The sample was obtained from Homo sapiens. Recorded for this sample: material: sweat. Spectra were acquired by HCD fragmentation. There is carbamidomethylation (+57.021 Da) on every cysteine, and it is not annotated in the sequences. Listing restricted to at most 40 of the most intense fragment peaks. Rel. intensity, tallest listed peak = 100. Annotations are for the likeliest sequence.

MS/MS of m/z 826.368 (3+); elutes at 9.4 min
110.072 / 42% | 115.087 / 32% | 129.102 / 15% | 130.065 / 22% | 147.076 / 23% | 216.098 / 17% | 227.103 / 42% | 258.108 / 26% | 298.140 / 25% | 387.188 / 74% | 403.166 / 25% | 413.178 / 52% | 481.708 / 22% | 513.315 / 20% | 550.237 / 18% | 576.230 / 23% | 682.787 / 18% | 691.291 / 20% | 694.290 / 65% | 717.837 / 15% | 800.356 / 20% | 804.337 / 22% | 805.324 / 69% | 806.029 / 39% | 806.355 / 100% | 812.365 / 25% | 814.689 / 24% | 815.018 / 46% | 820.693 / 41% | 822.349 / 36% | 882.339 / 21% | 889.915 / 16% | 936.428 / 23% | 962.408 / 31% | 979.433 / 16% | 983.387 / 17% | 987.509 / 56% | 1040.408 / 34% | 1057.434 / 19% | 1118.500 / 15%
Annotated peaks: {"y1": 147.076, "y3": 413.178, "y4": 550.237, "y6": 694.290, "y7": 822.349, "y8": 979.433, "b2": 216.098, "b10": 1057.434, "y2-H2O": 258.108, "y7-H2O": 804.337, "y7-NH3": 805.324, "y7-NH3++": 403.166, "y8-NH3": 962.408, "y8-NH3++": 481.708, "y10-NH3": 1118.500, "b8-NH3": 882.339, "b9-NH3": 983.387, "b10-NH3": 1040.408, "b14-H2O++": 691.291, "p-NH3+++": 820.693, "imm H": 110.072}
Peptide call: QSESSHGWTGPSTGVR[Deamidated]QGSHHEQ
P(correct): 90%
Modified residues: citrullination on R16
Elemental formula: C101H149N35O39
Calculated monoisotopic mass: 2476.0752 Da
Matched intensity: 50%
Organism: Homo sapiens
Observed mass: 2476.082 Da
Residues whose order the peaks leave open: Q1-S2, E3-G10, P11-V15, G18-S19, H21-E22